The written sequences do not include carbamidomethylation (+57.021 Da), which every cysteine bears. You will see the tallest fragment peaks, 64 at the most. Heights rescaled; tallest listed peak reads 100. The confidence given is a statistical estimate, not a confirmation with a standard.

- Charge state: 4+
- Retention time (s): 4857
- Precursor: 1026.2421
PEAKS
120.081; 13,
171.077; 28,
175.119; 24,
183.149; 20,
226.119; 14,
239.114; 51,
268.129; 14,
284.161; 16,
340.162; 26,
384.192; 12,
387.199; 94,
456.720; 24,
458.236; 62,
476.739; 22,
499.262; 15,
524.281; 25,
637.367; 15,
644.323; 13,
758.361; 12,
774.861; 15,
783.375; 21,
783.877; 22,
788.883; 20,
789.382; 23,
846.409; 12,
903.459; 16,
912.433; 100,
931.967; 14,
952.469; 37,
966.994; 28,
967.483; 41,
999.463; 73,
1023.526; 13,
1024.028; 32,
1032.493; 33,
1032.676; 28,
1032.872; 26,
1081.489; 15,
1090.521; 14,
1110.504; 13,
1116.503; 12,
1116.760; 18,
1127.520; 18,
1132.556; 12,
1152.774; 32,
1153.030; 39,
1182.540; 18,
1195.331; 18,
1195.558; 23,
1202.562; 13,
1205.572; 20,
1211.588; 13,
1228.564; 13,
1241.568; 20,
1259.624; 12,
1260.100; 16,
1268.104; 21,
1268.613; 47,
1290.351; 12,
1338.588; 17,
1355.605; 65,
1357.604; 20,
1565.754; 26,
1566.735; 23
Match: THTIAIN[Deamidated]NANTFQHQLGALGCSANPINNQSPGNWAPDR via the M+1 peak [likely, 80%]
Measured neutral mass: 4100.939 Da (M+1 peak)
Matched peaks: 120.08 [F immonium], 175.12 [y1], 239.11 [b2], 340.16 [b3], 387.20 [y3], 456.72 [y8++], 458.24 [y4], 524.28 [b5], 637.37 [b6], 644.32 [y5], 758.36 [y6], 774.86 [y14-NH3++], 783.38 [y14++], 783.88 [y14++ iso1], 903.46 [b16++], 912.43 [y8], 931.97 [b17++], 967.48 [b18++], 999.46 [y9], 1024.03 [b19++], 1110.50 [y10-NH3], 1127.52 [y10], 1132.56 [b21++], 1202.56 [b23-H2O++], 1211.59 [b23++], 1241.57 [y11], 1260.10 [b24-NH3++], 1268.61 [b24++], 1338.59 [y12-NH3], 1355.61 [y12], 1565.75 [y14]

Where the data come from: The protease here was trypsin. Instrument | LTQ Orbitrap Velos.